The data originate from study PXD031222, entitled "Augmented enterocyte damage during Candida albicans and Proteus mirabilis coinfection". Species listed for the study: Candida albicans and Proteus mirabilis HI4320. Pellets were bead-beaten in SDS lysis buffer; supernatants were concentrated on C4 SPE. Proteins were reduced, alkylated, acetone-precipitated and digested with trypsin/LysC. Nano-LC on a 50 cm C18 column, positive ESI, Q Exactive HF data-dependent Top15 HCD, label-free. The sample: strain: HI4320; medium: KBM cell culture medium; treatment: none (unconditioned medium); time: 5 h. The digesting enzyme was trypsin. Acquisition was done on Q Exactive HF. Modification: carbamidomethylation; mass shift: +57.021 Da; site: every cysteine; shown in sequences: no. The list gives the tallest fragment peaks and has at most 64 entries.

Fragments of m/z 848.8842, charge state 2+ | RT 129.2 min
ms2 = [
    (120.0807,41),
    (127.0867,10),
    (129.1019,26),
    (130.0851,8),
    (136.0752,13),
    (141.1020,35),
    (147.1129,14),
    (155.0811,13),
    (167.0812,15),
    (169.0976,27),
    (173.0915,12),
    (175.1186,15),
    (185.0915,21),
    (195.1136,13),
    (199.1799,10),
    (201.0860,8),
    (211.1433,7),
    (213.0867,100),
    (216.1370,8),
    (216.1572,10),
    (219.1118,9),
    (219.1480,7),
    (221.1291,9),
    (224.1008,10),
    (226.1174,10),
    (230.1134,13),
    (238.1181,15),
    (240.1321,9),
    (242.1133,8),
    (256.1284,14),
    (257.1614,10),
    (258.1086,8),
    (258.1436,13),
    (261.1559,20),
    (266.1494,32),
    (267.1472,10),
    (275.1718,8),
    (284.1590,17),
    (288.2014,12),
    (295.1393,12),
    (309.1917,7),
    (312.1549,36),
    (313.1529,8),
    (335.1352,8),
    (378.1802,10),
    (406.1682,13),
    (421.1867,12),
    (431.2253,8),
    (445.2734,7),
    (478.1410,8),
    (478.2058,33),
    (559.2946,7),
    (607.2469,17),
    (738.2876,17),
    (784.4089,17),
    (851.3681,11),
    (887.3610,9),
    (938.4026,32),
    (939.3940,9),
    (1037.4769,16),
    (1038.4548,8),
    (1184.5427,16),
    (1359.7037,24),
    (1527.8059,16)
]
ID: AEGPSAFVSIMEGCNK, 99%
Elemental formula: C71H113N19O25S2; Theoretical neutral mass: 1695.7596 Da; Precursor mass error: -3.4 ppm; Explained intensity: 36%; Bond coverage: 12 of 15; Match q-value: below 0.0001; From protein: tRNA-2-methylthio-N(6)-dimethylallyladenosine synthase (miaB, B4EV28); Position in protein: 146-161; Species: Proteus mirabilis; Observed mass: 1695.754 Da; Residues the ladder does not order: A1-E2, P4-A6
Peak identities:
imm. F	120.0807
y1-H2O	129.1019
y1-NH3	130.0851
y1	147.1129
a2	173.0915
b2	201.0860
GPS-H2O internal	224.1008
a3	230.1134
PSA-H2O internal	238.1181
GPS internal	242.1133
PSA internal	256.1284
b3	258.1086
y2	261.1559
y3	421.1867
MEGC internal	478.1410
y4	478.2058
y5	607.2469
y6	738.2876
y7	851.3681
y8	938.4026
y9	1037.4769
y10	1184.5427